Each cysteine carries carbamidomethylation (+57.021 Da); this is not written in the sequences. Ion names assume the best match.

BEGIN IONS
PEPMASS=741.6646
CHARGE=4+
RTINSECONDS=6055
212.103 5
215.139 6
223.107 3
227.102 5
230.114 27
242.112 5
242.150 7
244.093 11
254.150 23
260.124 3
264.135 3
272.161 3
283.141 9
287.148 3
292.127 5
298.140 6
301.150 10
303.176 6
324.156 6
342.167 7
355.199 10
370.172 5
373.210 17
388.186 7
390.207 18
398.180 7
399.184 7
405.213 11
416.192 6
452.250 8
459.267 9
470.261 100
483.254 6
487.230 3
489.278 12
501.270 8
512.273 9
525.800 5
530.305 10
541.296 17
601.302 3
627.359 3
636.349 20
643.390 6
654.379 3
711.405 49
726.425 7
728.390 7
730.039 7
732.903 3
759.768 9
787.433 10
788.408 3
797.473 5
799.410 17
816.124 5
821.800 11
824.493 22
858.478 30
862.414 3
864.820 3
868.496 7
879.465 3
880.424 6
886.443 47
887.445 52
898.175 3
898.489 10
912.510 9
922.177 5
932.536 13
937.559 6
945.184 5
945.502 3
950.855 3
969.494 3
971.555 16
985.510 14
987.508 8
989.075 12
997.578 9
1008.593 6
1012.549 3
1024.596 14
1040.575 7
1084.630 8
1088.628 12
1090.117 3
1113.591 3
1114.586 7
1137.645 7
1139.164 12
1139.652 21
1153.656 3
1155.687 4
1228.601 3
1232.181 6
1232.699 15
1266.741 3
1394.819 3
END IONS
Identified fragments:
ion	m/z
internal SAT-H2O	242.11
internal GLA	242.15
b3-H2O	254.15
internal SAT	260.12
b3	272.16
internal ATQ-H2O	283.14
internal ATQ	301.15
internal PPE	324.16
b4-H2O	355.20
b4	373.21
internal SATQ	388.19
internal TQW-H2O	398.18
internal TQW	416.19
y4-H2O	452.25
y4	470.26
b5-H2O	483.25
internal ATQW	487.23
b5	501.27
y5	541.30
y6	654.38
y7	711.41
y22³⁺	759.77
b7	788.41
y15²⁺	797.47
y23³⁺	821.80
y8	824.49
y17²⁺	868.50
y25³⁺	898.18
y18²⁺	932.54
y9	937.56
y27³⁺	950.86
b9-H2O	969.49
b9	987.51
y19²⁺	989.08
y10	1008.59
y20²⁺	1024.60
y21²⁺	1088.63
y11	1137.65
y22²⁺	1139.16
y23²⁺	1232.18
Peptide: LSATQWTQAIQAARTAKEALLGLAPPEK
Est. probability: 99%
Lower-ranked matches: none
Modifications: none; Theoretical neutral mass: 2962.6240 Da; Matched intensity: 46%; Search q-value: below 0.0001; Species: Myxococcus xanthus
Looks chimeric with: QYLISSMGLDQVSYFVSQR, charge 3, m/z 741.04; its peaks: y2 303.18, y3 390.21, b3 405.21, y4 489.28, y5 636.35, y6 799.41, b8 880.42, y7 886.44, y8 985.51, y10 1228.60

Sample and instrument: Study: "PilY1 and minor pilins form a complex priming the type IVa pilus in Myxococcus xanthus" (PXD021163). The sample derives from Myxococcus xanthus DK 1622. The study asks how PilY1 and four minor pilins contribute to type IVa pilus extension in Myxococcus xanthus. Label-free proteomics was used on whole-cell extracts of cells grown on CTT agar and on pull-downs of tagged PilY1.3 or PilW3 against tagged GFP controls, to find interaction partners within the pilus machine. Sample details: strain: DK1622 derivative. Proteins were subjected to digestion with trypsin. Mass spectrometer used: Q Exactive.